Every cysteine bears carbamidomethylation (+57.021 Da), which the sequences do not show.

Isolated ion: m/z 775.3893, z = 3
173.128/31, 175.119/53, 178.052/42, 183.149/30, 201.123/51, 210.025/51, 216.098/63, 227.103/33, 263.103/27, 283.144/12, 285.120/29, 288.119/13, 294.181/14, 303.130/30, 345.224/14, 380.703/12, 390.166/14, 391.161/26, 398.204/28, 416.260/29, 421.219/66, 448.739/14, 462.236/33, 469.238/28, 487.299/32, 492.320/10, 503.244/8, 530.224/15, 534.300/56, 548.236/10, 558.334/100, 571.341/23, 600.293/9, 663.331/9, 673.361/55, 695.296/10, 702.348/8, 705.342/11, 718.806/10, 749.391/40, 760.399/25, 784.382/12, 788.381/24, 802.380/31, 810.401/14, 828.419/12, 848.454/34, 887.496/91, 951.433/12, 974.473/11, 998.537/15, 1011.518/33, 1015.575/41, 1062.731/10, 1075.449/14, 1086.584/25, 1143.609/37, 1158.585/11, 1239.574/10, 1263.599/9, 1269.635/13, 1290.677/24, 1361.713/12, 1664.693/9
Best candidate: SQSLAPYSEAFGAQLTDAAAAVR (0.99)
Formula: C101H158N28O35
Monoisotopic mass: 2323.1444 Da
Precursor error: +0.7 ppm
Explained intensity: 47%
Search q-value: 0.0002
From protein: Apolipoprotein A-I (APOA1, B5XBH3)
Position in protein: 81-103
Taxon: Salmo salar
Interpreted peaks:
* 175.119 = y1
* 345.224 = y3
* 416.260 = y4
* 487.299 = y5
* 558.334 = y6
* 673.361 = y7
* 887.496 = y9
* 1086.584 = y11
* 1143.609 = y12
* 1290.677 = y13
* 1361.713 = y14
* 1011.518 = y20++
* 216.098 = b2
* 303.130 = b3
* 285.120 = b3-H2O
* 398.204 = b4-H2O
* 469.238 = b5-H2O
* 173.128 = SL-CO internal
* 201.123 = SL internal
* 288.119 = SEA internal
* 548.236 = PYSEA internal

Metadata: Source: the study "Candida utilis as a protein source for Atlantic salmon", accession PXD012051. The sample comes from Salmo salar. Protease used: trypsin. The instrument was Q Exactive.